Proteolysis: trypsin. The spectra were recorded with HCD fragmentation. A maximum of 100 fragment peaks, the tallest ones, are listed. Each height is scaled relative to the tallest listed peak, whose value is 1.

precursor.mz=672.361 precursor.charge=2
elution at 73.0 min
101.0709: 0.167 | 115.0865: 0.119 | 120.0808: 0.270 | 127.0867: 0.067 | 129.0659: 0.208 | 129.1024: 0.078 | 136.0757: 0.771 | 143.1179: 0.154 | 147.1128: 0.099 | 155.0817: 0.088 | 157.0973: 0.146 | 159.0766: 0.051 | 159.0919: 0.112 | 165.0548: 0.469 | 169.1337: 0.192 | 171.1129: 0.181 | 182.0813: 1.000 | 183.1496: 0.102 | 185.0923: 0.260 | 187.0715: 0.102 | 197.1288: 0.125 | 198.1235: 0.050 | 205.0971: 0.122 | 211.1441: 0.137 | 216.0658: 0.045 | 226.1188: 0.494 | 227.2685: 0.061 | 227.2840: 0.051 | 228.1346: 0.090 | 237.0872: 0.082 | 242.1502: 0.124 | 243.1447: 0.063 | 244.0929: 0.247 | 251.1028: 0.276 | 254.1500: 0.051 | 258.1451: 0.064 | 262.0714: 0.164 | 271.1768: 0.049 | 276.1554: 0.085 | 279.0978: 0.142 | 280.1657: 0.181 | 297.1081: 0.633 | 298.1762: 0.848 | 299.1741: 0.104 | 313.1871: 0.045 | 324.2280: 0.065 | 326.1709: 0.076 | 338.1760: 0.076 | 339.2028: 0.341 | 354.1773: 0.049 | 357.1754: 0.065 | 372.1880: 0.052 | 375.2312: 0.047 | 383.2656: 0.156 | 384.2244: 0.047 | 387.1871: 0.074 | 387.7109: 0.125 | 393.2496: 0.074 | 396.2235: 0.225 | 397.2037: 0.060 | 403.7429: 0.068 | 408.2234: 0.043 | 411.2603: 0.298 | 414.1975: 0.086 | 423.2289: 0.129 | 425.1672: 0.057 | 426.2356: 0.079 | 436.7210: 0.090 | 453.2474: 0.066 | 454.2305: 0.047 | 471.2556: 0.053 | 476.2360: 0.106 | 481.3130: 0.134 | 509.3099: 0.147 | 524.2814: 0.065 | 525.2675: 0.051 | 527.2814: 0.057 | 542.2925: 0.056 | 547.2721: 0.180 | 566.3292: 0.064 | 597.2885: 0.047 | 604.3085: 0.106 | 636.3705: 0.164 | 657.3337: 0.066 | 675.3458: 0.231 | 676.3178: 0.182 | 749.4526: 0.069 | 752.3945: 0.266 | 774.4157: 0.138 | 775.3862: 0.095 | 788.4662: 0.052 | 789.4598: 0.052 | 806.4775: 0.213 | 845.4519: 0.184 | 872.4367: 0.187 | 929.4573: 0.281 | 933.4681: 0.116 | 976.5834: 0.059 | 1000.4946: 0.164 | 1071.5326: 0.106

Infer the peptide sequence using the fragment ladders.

Taking the precursor at m/z 672.361 with its charge of 2+, we get a neutral mass of 1342.707 Da.

y series from the C-terminal end, starting value H2O + H+ (19.018):
y1 182.0813: +163.0635 = Y
y2 297.1081: +115.0268 = D
y ion 425.1672: +128.0591 = a gap (could be Q, or A + G, in either order)
y ion 933.4681: +508.3009 = a gap (residues unknown)
Intact peptide (MH+) less the final y ion: 410.25 = a gap (residues unknown)

Take a proton (1.007) as the start and read the b series from the N-terminus:
b2 185.0923: +184.0850 = a gap (could be P + S, in either order)
b3 298.1762: +113.0839 = L/I
b4 411.2603: +113.0841 = L/I
b6 636.3705: +225.1102 = a gap (could be P + Q, in either order)
b7 749.4526: +113.0821 = L/I
b8 806.4775: +57.0249 = G
b10 976.5834: +170.1059 = a gap (could be A + V, or G + L/I, in either order)
Mass difference, last b ion to MH+ minus H2O: 349.12 = a gap (residues unknown)

Joining the ladders at b 806.4775 and y 425.1672: 113.08 = L/I
Joining the ladders at b 976.5834 and y 425.1672: 57.03 = G
Joining the ladders at b 976.5834 and y 297.1081: 71.03 = A

These steps get as far as <gap 184.0850>LL<gap 225.1102>LGLGADY, leaving the gaps open. L is written for L/I.

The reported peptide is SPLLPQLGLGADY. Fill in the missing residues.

SP accounts for the 184.0850 gap (calc. 184.085).
PQ accounts for the 225.1102 gap (calc. 225.111).
The whole peptide comes to 1342.713 Da, against 1342.707 measured.

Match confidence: 90%
Peak identities: 101.0709 (imm Q) | 136.0757 (imm Y) | 157.0973 (a2) | 182.0813 (y1) | 185.0923 (b2) | 228.1346 (int. GLG) | 242.1502 (int. LGA) | 244.0929 (int. GAD) | 279.0978 (y2-H2O) | 280.1657 (b3-H2O) | 297.1081 (y2) | 298.1762 (b3) | 299.1741 (int. QLG) | 324.2280 (int. PLL) | 339.2028 (int. LPQ) | 357.1754 (int. LGAD) | 383.2656 (a4) | 393.2496 (b4-H2O) | 396.2235 (int. PQLG) | 411.2603 (b4) | 425.1672 (y4) | 509.3099 (int. PQLGL) | 566.3292 (int. PQLGLG) | 636.3705 (b6) | 749.4526 (b7) | 788.4662 (b8-H2O) | 806.4775 (b8) | 933.4681 (y9) | 976.5834 (b10)